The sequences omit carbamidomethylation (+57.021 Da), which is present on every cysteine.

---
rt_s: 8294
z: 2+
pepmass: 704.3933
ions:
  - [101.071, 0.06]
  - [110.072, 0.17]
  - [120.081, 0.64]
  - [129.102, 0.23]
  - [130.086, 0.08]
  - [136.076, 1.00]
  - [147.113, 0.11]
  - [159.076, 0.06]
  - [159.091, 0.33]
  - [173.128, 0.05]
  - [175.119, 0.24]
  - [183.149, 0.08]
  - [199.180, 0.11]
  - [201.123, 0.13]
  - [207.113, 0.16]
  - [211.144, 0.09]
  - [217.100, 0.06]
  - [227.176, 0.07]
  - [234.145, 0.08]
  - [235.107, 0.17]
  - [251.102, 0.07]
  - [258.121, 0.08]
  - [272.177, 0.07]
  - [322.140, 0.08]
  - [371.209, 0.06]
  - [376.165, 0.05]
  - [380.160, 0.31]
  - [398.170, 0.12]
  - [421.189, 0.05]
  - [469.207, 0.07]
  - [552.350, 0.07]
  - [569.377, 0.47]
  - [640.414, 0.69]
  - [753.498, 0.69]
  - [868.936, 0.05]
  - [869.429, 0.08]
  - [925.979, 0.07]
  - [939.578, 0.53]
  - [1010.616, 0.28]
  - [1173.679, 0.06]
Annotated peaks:
175.119: y1 +R
569.377: y5
640.414: y6 +A
753.498: y7 +L
939.578: y8 +W
1010.616: y9 +A
1173.679: y10 +Y
235.107: b2 +FS
398.170: b3 +Y
469.207: b4 +A
552.350: y5-NH3
217.100: b2-H2O
380.160: b3-H2O
207.113: a2
183.149: PL-CO internal
199.180: LL-CO internal
211.144: PL internal
227.176: LL internal
251.102: SY internal
258.121: AW internal
322.140: SYA internal
371.209: AWL internal
421.189: YAW internal
120.081: imm. F
136.076: imm. Y
159.091: imm. W
Hits:
1. FSYAWLAPLLAR (99%)
Chemical formula: C70H102N16O15
Precursor mass error: +0.7 ppm
Precursor neutral mass: 1406.772 Da
Residues whose order the peaks leave open: F1-S2, P8-A11

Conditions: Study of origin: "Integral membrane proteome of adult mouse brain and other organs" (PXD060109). The sample was prepared from Mus musculus. Recorded for this sample: genotype: wild type; material: intestine; extract: integral membrane fraction (carbonate-extracted); time: adult. Peptides were generated by digestion with trypsin.